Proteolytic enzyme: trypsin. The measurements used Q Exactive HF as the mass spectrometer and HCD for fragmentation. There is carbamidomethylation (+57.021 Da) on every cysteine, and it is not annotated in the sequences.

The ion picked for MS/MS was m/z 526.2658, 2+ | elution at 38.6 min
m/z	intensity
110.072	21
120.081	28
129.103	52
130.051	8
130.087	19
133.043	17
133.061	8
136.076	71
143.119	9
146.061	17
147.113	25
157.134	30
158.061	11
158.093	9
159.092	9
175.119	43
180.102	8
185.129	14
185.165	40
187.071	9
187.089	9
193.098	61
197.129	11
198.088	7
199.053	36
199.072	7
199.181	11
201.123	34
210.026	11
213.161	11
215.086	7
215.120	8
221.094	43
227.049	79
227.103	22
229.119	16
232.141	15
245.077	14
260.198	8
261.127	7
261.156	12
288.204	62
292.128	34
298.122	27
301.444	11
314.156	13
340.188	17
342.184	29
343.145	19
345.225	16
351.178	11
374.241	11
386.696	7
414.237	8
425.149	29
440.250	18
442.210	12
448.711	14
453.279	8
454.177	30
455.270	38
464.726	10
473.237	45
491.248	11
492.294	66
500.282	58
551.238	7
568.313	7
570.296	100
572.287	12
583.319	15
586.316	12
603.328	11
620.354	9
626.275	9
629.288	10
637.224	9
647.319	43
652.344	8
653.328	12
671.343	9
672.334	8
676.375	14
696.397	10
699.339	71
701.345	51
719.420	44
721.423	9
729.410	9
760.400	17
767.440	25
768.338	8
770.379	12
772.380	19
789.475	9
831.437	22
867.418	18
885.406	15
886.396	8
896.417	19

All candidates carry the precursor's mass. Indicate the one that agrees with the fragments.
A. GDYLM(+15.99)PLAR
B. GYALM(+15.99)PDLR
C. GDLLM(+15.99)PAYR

It's B: GYALM(+15.99)PDLR. How many b and y ions match? 3 for A, 8 for B and 2 for C.

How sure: firm
Fragment ions: 136.076 = imm(Y) | 288.204 = y2 | 193.098 = a2 | 500.282 = y4 | 647.319 = y5 | 175.119 = y1 | 221.094 = b2 | 292.128 = b3 | 767.440 = y7-CH4SO | 831.437 = y7 | 760.400 = y6 | 583.319 = y5-CH4SO | 158.093 = y1-NH3